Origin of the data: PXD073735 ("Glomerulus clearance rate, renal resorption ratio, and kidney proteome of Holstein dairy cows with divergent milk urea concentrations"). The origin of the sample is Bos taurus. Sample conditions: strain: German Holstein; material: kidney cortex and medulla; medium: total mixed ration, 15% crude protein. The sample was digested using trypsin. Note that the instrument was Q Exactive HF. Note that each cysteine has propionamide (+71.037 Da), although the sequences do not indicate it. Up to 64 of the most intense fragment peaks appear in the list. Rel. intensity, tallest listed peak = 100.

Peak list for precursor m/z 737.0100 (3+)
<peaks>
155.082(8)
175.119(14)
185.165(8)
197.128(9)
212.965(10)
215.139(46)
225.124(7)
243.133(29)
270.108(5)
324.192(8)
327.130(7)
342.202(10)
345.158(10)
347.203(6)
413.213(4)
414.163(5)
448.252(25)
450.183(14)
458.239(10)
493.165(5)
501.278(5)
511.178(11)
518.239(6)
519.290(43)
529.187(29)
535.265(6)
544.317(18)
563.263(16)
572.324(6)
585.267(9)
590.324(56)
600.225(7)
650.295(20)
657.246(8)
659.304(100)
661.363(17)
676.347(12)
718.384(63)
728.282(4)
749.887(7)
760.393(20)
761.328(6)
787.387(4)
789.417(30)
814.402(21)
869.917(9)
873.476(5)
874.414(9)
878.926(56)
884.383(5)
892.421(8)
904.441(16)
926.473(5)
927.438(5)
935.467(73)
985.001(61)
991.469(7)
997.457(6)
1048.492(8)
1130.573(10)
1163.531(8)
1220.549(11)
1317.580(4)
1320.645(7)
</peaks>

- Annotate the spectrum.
  659.304 (y15 2+); 718.384 (y8); 590.324 (y6); 519.290 (y5); 789.417 (y9); 529.187 (internal-PGN[Deamidated]GSD); 448.252 (y4); 650.295 (y15-H2O 2+); 661.363 (y7); 563.263 (b5); 904.441 (y10); 175.119 (y1); 450.183 (internal-GCFA); 676.347 (b6); 1220.549 (y14); 345.158 (b3); 874.414 (b8-H2O); 892.421 (b8); 155.082 (internal-PG); 1048.492 (y12); 1163.531 (y13); 991.469 (y11); 327.130 (internal-PGN[Deamidated]G); 535.265 (a5); 347.203 (y3); 270.108 (internal-PGN[Deamidated]); 501.278 (y5-H2O); 414.163 (internal-PGN[Deamidated]GS); 1317.580 (y15)

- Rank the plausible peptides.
  IGCFALSEPGN[Deamidated]GSDAGAAATTAR - firm

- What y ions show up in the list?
  y1, y3, y4, y5, y6, y7, y8, y9, y10, y11, y12, y13, y14 and y15.

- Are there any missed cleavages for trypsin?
  There are none.